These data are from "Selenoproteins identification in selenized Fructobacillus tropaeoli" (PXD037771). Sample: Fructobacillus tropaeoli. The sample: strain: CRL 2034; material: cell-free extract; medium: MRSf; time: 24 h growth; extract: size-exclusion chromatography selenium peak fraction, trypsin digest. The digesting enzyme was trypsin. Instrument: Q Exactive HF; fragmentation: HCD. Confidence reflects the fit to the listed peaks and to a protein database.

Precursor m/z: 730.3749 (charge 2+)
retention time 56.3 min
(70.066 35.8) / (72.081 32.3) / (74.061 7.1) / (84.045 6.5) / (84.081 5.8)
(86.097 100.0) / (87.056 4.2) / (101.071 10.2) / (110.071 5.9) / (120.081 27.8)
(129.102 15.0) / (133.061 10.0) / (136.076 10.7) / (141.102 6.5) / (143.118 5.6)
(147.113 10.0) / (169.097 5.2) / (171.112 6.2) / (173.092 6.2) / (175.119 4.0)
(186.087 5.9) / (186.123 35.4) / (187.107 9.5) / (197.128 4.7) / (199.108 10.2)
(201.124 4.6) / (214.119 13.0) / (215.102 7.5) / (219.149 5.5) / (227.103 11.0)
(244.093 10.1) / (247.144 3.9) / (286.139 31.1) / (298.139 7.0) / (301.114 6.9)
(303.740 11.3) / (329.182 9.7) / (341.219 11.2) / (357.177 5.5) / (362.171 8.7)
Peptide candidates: unknown